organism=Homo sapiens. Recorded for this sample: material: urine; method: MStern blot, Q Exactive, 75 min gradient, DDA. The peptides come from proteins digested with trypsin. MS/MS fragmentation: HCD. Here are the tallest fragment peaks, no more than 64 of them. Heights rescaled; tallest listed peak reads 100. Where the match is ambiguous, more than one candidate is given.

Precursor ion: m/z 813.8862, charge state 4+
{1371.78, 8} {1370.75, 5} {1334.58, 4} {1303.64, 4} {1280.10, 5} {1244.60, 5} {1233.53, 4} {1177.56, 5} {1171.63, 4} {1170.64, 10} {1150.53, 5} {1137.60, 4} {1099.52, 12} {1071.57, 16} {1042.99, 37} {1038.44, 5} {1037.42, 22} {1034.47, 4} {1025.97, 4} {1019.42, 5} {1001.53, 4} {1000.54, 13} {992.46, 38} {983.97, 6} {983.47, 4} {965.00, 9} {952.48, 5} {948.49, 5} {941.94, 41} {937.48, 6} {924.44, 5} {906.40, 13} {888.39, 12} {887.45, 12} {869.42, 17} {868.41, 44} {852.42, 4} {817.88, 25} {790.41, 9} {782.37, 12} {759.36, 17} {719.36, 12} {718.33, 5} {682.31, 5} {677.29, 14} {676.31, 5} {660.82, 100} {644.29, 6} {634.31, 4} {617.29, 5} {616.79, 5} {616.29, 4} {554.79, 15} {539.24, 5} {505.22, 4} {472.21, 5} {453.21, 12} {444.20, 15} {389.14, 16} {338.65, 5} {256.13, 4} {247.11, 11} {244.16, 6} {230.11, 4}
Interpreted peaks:
- y8++, 554.79
- y10++ +PD, 660.82
- y11++ +D, 718.33
- y12++ +Q, 782.37
- y13++ +A, 817.88
- y14++ +T, 868.41
- y15++ +F, 941.94
- y16++ +T, 992.46
- y17++ +T, 1042.99
- y18++ +L, 1099.52
- b21++, 1150.53
- y16-H2O++, 983.47
- y17-NH3++, 1034.47
- b5-H2O+, 539.24
- b6-H2O+, 676.31
- b6-NH3+, 677.29
- b6-H2O++, 338.65
- b9-NH3+, 906.40
- b9-H2O++, 453.21
- b10-NH3+, 1037.42
- a2+, 230.11
- y16-H2O++ M+1, 983.97
Peptide call: QEEGLHAGTMLTTFTAQDPDRYMQQNIR via the M+1 peak - 0.90
Mods: none
Elemental formula: C137H215N41O47S2
Explained intensity: 58%
Bond coverage: 11 of 27
Species: Homo sapiens
Residues whose order the peaks leave open: Q1-M10, P19-D20, Y22-R28